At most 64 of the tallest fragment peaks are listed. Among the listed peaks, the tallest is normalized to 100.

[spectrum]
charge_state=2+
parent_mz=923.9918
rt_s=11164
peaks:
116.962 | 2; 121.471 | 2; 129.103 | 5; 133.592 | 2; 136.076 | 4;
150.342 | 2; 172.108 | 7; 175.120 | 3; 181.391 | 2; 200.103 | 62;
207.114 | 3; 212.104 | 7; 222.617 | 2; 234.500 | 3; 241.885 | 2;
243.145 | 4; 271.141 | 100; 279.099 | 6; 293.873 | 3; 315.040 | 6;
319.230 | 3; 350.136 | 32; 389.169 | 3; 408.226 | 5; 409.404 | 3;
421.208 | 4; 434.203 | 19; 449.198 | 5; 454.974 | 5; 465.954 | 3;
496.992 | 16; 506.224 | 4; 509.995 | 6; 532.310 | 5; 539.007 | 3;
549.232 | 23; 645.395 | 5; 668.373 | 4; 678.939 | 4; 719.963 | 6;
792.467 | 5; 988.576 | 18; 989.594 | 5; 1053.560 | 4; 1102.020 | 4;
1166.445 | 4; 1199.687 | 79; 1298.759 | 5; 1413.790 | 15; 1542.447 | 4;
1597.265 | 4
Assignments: 129.103 y1-H2O, 136.076 Y immonium, 172.108 a2, 200.103 b2, 212.104 internal PN, 243.145 a3, 271.141 b3, 279.099 internal YD, 350.136 internal AYD, 408.226 internal VPNP, 434.203 b4, 532.310 y4, 549.232 b5, 645.395 y5, 668.373 internal PNPVFL, 792.467 y6, 988.576 y8, 1199.687 y10, 1298.759 y11, 1413.790 y12
Candidates, best first:
- [+43.0058]-GVAYDVPNPVFLEQKK (confidence 99%)
PTMs: carbamylation on the N-terminus
Monoisotopic mass: 1845.9625 Da
Share of listed intensity explained: 77%
Bonds covered: 9 of 15
Protein's organism: Homo sapiens
Measured neutral mass: 1845.969 Da
Residues the ladder does not order: G1-V2, P7-N8, P9-V10, E13-K16

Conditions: Material from Homo sapiens was analysed. Recorded for this sample: strain: HEK293T; material: cells; method: Q Exactive, data-dependent MS/MS. The peptides come from proteins digested with trypsin. Tandem mass spectra were obtained by HCD.